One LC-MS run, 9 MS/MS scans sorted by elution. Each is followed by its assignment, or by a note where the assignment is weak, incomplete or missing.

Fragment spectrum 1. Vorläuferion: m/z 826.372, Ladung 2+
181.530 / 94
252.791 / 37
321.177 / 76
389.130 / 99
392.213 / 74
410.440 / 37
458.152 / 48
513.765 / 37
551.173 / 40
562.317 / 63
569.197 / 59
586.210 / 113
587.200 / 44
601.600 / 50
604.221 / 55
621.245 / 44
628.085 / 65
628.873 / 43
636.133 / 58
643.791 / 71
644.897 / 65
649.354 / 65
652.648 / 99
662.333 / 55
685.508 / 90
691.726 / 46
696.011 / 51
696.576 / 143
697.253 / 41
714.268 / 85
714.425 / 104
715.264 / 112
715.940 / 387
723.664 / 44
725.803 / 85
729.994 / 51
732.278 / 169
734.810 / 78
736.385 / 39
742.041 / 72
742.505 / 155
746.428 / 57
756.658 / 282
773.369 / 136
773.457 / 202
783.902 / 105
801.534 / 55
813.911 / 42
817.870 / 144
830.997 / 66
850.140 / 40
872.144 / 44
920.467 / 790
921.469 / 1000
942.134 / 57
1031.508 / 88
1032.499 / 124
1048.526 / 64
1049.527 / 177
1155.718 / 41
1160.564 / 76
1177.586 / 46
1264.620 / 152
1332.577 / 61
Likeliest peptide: TN[Deamidated]GDSQQPSSSGLASSK, probability 98%
Formula: C64H106N20O31; Cleavages seen: 8 of 16; Taxon: Homo sapiens
Assignments: y3 (321.177), y4 (392.213), y6 (562.317), y7 (649.354), y8 (736.385), y10 (920.467), y11 (1048.526), b4 (389.130), b6 (604.221), b7 (732.278), y11-NH3 (1031.508), b5-H2O (458.152), b6-H2O (586.210), b7-H2O (714.268)

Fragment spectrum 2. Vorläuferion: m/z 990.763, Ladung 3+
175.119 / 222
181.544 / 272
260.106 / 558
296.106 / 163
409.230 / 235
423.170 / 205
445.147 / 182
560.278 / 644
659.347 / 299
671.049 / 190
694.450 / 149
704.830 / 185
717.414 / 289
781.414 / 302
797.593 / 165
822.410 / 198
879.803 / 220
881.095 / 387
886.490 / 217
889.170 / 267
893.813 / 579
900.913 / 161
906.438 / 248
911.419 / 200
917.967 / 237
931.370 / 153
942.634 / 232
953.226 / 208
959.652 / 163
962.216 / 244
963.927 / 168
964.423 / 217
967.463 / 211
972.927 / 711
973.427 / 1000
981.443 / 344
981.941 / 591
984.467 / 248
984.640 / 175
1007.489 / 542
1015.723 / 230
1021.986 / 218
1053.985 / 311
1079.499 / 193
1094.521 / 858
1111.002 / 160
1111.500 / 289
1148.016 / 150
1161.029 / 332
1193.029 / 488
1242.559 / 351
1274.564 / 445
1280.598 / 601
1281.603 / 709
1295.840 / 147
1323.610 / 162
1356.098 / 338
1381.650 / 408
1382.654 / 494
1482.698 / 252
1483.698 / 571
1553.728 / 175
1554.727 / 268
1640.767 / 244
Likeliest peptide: VC[Carbamidomethyl]YYYDGDIGN[Deamidated]YYYGQGHPM[Oxidation]KPHR, probability 45% / VC[Carbamidomethyl]YYYDGDIGNYYYGQGHPM[Oxidation]KPHR isolated at M+1, probability 20% / VC[Carbamidomethyl]YYYDGDIGNYYYGQ[Deamidated]GHPM[Oxidation]KPHR, probability 20%
The extra dalton could be deamidation or an isotope peak.
Taxon: Homo sapiens
Assignments, assuming the first: y1 (175.119), y3 (409.230), y6 (781.414), y15 2+ (911.419), y18 2+ (1053.985), y19 2+ (1111.500), y20 2+ (1193.029), y21 2+ (1274.564), y22 2+ (1356.098), b2 (260.106), b3 (423.170), y18-CH4SO 2+ (1021.986), y19-CH4SO 2+ (1079.499), y20-CH4SO 2+ (1161.029), y21-CH4SO 2+ (1242.559)

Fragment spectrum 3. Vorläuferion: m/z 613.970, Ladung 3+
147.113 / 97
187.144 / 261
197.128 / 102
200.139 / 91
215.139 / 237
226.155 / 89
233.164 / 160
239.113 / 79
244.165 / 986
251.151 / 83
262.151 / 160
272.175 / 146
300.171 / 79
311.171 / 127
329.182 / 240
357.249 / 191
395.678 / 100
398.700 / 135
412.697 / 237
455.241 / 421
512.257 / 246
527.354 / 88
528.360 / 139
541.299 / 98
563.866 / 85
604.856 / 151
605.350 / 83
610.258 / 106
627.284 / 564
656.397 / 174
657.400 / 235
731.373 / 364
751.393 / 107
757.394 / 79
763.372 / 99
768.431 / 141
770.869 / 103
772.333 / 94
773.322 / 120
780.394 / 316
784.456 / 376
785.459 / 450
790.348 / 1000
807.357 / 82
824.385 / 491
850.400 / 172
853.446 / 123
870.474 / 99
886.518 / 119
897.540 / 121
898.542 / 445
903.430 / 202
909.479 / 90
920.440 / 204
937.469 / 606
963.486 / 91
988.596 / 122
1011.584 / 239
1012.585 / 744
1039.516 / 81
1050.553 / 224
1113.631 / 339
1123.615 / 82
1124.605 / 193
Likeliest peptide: WILHNC[Carbamidomethyl]IIYN[Deamidated]GGNHK, probability 95%
Formula: C83H122N24O22S; Cleavages seen: 7 of 14; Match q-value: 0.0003; Taxon: Homo sapiens
Assignments: y1 (147.113), y5 (512.257), y6 (627.284), y7 (790.348), y7 2+ (395.678), y8 (903.430), y13 2+ (770.869), b2 (300.171), b6 (824.385), b6 2+ (412.697), b7 (937.469), b8 (1050.553), y6-NH3 (610.258), y7-NH3 (773.322), b6-NH3 (807.357), b7-NH3 (920.440), a2 (272.175), a7 (909.479)

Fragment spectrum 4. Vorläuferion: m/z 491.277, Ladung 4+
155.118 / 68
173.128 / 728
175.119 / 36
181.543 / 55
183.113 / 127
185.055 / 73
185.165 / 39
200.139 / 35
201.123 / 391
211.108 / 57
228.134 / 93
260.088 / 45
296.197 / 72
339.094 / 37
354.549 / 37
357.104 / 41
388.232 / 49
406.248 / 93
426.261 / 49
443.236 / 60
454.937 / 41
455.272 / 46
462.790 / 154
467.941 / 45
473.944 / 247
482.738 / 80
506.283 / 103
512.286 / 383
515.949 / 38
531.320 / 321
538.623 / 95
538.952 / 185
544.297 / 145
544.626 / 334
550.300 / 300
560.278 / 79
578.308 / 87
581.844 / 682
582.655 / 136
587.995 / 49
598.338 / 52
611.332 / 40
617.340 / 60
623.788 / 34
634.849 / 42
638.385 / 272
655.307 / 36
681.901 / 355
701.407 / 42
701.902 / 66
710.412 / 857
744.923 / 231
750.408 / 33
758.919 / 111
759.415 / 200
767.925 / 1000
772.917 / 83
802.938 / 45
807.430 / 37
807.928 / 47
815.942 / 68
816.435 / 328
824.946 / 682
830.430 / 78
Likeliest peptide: LSLNN[Deamidated]GSITHLVIRPNGR, probability 98%
Formula: C84H144N28O26; Cleavages seen: 12 of 17; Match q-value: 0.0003; Taxon: Homo sapiens
Assignments: y1 (175.119), y4 (443.236), y7 2+ (406.248), y8 2+ (462.790), y9 2+ (531.320), y9 3+ (354.549), y10 2+ (581.844), y10 3+ (388.232), y11 2+ (638.385), y12 2+ (681.901), y12 3+ (454.937), y13 2+ (710.412), y13 3+ (473.944), y14 2+ (767.925), y14 3+ (512.286), y15 2+ (824.946), y15 3+ (550.300), y16 3+ (587.995), b2 (201.123), y13-H2O 2+ (701.407), y13-NH3 2+ (701.902), y14-H2O 2+ (758.919), y14-NH3 2+ (759.415), y15-H2O 2+ (815.942), y15-NH3 2+ (816.435), b2-H2O (183.113), b3-H2O (296.197), a2 (173.128), LN-CO internal (200.139), LN internal (228.134), N[Deamidated]GS internal (260.088), y12 3+ isotope (455.272)

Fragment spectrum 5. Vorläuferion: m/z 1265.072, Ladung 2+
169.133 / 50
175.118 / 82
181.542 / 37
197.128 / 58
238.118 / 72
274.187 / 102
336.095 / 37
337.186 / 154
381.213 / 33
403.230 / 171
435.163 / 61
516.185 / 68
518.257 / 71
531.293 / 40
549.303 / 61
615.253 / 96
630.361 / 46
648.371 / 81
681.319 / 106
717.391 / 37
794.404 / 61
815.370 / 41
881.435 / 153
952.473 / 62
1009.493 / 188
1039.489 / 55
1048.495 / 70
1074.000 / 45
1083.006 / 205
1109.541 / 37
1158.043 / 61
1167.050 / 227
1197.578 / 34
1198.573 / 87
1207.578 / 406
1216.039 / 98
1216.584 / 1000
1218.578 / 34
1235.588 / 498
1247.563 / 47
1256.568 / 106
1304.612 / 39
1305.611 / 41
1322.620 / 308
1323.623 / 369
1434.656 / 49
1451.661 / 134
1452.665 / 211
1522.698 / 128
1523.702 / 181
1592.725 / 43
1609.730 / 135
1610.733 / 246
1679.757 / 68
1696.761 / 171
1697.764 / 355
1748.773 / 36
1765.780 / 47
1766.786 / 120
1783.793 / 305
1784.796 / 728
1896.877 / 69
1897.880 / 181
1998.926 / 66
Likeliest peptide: VPAS[Phospho]PTLSSSAESPEGASLYDEVR, probability 98%
Formula: C104H166N27O44P; Cleavages seen: 19 of 23; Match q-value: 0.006; Taxon: Homo sapiens
Assignments: y1 (175.118), y2 (274.187), y3 (403.230), y4 (518.257), y5 (681.319), y6 (794.404), y7 (881.435), y8 (952.473), y9 (1009.493), y11 (1235.588), y12 (1322.620), y13 (1451.661), y14 (1522.698), y15 (1609.730), y16 (1696.761), y17 (1783.793), y18 (1896.877), b2 (197.128), b4 (435.163), y12-H2O (1304.612), y17-H2O (1765.780), y20-NH3 2+ (1039.489), b4-H3PO4 (337.186), b6-H2O (615.253), b7-H3PO4 (648.371), b8-H2O (815.370), b12-H3PO4 (1109.541), a2 (169.133), parent-NH3 2+ (1256.568), PAS[Phospho] internal (336.095), y12-H2O isotope (1305.611), y12 isotope (1323.623), y13 isotope (1452.665), y14 isotope (1523.702), y15 isotope (1610.733)

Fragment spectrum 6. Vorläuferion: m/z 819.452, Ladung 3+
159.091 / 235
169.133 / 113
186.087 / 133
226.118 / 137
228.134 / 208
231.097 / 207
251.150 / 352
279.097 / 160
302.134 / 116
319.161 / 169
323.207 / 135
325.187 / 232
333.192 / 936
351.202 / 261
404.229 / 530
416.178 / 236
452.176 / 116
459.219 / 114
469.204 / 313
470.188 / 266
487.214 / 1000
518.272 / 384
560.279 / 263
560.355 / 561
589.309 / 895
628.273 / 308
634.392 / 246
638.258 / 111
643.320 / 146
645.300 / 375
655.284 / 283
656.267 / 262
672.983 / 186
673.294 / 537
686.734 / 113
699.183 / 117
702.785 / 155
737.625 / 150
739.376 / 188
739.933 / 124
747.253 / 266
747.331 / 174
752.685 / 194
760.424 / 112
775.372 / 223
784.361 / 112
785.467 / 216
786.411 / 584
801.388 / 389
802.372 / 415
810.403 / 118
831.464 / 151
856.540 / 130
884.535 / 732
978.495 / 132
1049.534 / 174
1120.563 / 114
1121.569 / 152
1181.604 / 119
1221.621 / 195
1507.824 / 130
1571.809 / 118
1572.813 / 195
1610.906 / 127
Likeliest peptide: no confident match

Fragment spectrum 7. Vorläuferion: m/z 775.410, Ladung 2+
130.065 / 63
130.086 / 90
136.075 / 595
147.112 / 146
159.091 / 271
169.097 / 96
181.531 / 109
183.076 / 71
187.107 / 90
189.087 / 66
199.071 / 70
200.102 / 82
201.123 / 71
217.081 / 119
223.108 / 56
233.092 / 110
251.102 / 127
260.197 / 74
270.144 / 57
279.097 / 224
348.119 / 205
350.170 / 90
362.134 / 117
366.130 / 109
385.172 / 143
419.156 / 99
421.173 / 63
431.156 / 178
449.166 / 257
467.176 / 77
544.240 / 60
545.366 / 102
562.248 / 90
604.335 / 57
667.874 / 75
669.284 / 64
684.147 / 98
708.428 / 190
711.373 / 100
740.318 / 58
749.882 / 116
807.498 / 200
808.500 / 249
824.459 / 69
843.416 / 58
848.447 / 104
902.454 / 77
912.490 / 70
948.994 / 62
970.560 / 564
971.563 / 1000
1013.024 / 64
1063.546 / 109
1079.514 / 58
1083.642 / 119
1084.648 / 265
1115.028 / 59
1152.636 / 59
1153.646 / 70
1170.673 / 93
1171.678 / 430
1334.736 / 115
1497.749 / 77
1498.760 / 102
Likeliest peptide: ESYSIYVYK[Carboxymethyl]VLK, probability 75%
Assignments: y1 (147.112), y2 (260.197), y4 (545.366), y5 (708.428), y6 (807.498), y7 (970.560), y8 (1083.642), y9 (1170.673), b2 (217.081), b4 (467.176), y1-NH3 (130.086), y9-NH3 (1153.646), b2-H2O (199.071), b3-H2O (362.134), b4-H2O (449.166), b5-H2O (562.248), a2 (189.087), immonium Y (136.075)

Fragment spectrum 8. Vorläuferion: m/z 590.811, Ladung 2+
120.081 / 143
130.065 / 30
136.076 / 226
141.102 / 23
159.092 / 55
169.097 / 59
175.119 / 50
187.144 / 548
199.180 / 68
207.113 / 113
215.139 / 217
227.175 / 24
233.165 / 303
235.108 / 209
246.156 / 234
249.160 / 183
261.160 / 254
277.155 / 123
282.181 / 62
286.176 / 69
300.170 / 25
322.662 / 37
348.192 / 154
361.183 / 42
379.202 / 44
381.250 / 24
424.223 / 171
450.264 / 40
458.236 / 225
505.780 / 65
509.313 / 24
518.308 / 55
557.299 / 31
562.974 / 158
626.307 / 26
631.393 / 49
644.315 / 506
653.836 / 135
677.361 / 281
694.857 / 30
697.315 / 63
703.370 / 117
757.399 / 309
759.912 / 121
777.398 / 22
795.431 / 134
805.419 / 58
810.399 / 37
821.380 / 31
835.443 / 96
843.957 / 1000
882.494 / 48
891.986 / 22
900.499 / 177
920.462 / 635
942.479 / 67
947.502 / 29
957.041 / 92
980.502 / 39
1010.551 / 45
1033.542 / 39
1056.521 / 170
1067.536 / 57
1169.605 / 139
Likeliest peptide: FLYIWPN[Deamidated]AR, probability 99%
Formula: C59H81N13O13; Cleavages seen: 8 of 8; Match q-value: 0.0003; Taxon: Homo sapiens
Assignments: y1 (175.119), y2 (246.156), y3 (361.183), y4 (458.236), y5 (644.315), y5 2+ (322.662), y6 (757.399), y6 2+ (379.202), y7 (920.462), y8 (1033.542), b2 (261.160), b3 (424.223), a2 (233.165), immonium F (120.081), immonium Y (136.076), immonium W (159.092)

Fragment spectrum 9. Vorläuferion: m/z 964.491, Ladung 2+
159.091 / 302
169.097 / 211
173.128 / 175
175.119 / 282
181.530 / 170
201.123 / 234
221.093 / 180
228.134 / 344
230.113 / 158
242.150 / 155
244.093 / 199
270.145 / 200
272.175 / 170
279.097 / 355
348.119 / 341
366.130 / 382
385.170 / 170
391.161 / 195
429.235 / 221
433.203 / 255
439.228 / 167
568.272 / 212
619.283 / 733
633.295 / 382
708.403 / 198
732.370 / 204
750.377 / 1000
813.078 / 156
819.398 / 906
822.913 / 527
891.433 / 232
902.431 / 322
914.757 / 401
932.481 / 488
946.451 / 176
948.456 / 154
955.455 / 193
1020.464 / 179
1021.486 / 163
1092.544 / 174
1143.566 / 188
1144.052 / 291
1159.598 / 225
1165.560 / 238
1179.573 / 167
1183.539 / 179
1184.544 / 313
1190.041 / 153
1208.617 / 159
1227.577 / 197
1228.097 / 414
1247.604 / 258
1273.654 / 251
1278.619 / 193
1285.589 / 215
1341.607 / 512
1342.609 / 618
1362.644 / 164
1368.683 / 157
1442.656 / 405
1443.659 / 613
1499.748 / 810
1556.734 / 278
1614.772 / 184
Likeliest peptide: VTIDPENNLISIWNN[Deamidated]GK, probability 75% / VTIDPENNLISIWN[Deamidated]NGK, probability 20%
Localization is not certain.
Taxon: Homo sapiens
Assignments, assuming the first: y4 (433.203), y5 (619.283), y6 (732.370), y7 (819.398), y8 (932.481), y11 (1273.654), y13 (1499.748), y13 2+ (750.377), y14 (1614.772), b2 (201.123), b4 (429.235), a2 (173.128), PENNL internal (568.272), immonium W (159.091)

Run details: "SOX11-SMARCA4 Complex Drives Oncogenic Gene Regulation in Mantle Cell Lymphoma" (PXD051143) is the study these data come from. Source species: Homo sapiens. Proteins were proteolysed with trypsin. The mass spectrometer used was Orbitrap Fusion Lumos, with HCD as the fragmentation method.